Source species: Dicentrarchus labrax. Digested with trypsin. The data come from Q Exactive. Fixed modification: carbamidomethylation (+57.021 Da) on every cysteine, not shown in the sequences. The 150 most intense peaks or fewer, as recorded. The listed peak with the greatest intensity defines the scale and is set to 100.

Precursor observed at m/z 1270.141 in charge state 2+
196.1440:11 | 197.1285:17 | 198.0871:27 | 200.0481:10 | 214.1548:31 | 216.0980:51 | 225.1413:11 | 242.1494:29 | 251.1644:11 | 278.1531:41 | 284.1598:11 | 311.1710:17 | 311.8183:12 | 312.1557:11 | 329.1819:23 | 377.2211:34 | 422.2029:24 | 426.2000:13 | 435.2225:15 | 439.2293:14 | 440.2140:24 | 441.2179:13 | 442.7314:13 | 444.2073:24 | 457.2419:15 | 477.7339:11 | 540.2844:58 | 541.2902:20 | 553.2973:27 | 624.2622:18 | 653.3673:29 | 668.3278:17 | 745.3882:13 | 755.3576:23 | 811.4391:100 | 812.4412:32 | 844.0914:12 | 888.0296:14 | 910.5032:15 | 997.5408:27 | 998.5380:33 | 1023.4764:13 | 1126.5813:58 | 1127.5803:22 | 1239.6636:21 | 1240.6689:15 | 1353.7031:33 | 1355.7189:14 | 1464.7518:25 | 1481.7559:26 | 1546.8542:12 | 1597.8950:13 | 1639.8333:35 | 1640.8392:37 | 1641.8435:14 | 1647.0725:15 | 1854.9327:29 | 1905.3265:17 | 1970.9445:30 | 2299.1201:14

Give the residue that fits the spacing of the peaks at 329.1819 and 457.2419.
They sit 128.0600 apart, and that matches glutamine (Q) (residue mass 128.0586).

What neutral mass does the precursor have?
In daltons, 2538.267, from (m/z − 1.00728) × 2.

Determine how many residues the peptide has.
Its length is 23 residues.

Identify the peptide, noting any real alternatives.
QISQLDSQSAQNIESVGTLYVMK (confidence 0.99)

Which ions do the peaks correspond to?
| m/z | ion |
|---|---|
| 198.0871 | SQ-18 internal |
| 214.1548 | a_2 |
| 216.0980 | SQ internal |
| 242.1494 | b_2 |
| 278.1531 | y_2 |
| 311.1710 | b_3-18 |
| 312.1557 | b_3-17 |
| 329.1819 | b_3 |
| 377.2211 | y_3 |
| 435.2225 | GTLY internal |
| 439.2293 | b_4-18 |
| 440.2140 | b_4-17 |
| 441.2179 | b_4-17 13C |
| 444.2073 | SQLD internal |
| 457.2419 | b_4 |
| 540.2844 | y_4 |
| 541.2902 | y_4 13C |
| 553.2973 | b_5-17 |
| 653.3673 | y_5 |
| 668.3278 | b_6-17 |
| 755.3576 | b_7-17 |
| 811.4391 | y_7 |
| 812.4412 | y_7 13C |
| 910.5032 | y_8 |
| 997.5408 | y_9 |
| 998.5380 | y_9 13C |
| 1126.5813 | y_10 |
| 1127.5803 | y_10 13C |
| 1239.6636 | y_11 |
| 1240.6689 | y_11 13C |
| 1353.7031 | y_12 |
| 1464.7518 | y_13-17 |
| 1481.7559 | y_13 |
| 1639.8333 | y_15 |
| 1640.8392 | y_15 13C |
| 1641.8435 | y_15 13C2 |
| 1854.9327 | y_17 |

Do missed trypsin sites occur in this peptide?
There are none.